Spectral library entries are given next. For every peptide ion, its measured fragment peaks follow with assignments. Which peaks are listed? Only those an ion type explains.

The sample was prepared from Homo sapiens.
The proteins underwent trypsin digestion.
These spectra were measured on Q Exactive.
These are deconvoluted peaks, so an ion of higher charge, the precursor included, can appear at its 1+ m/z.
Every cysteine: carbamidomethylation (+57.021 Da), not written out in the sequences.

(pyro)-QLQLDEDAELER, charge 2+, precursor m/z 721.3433
101.071 -> 49 "Imm-Q"
102.055 -> 7 "Imm-E"
175.119 -> 44 "y1"
197.129 -> 32 "a2"
201.124 -> 21 "int LD-CO"
215.140 -> 7 "int EL-CO"
225.123 -> 26 "b2"
229.118 -> 9 "int LD"
242.151 -> 13 "int LQ"
243.135 -> 6 "int EL"
245.076 -> 5 "int DE"
304.162 -> 10 "y2"
325.187 -> 11 "a3"
353.182 -> 100 "b3"
417.247 -> 16 "y3"
546.292 -> 6 "y4"
600.277 -> 4 "y10-H2O(2+)"
617.326 -> 30 "y5"
732.354 -> 21 "y6"
843.390 -> 7 "y7-H2O"
861.395 -> 24 "y7"
976.421 -> 34 "y8"
1089.504 -> 14 "y9"
Certainty: high, 99%